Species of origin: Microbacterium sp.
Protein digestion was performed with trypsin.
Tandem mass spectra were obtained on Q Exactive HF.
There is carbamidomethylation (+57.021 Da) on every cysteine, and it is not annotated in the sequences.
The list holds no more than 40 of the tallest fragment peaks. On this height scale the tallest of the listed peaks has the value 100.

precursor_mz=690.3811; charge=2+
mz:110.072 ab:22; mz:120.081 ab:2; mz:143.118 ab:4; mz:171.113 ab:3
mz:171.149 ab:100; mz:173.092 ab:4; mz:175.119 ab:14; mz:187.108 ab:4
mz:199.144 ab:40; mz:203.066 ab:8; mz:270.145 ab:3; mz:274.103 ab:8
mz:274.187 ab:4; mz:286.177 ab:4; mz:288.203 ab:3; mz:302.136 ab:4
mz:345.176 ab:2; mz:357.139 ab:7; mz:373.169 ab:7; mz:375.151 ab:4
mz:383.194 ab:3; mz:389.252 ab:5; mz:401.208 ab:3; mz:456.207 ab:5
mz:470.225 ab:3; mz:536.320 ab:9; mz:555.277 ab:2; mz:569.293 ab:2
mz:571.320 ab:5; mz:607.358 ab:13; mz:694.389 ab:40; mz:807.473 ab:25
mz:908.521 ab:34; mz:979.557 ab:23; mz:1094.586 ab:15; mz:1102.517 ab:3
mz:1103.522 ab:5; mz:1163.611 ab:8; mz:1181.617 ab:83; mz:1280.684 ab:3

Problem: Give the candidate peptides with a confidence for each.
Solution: VVSDATLSAFTLR [confident, 99%]

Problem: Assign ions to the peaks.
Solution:
a2 171.149
y11 1181.617
b2 199.144
y6 694.389
y8 908.521
y7 807.473
y9 979.557
y10 1094.586
y1 175.119
y5 607.358
y4 536.320
internal SDA 274.103
internal SD 203.066
y11-H2O 1163.611
internal VSDA 373.169
y3 389.252
b3 286.177
internal AT 173.092
internal VS 187.108
internal SDAT 375.151
internal VSD 302.136
y2 288.203
b4-H2O 383.194
y12 1280.684
b6-H2O 555.277
imm. F 120.081

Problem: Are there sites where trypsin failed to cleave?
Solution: Zero missed sites.

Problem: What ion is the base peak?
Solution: The ion a2 gives the peak at m/z 171.149; it corresponds to the first 2 residues (VV), charge 1+, minus CO.

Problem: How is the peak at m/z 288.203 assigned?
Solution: m/z 288.203 is due to y2, that is, the last 2 residues (LR), charge 1+.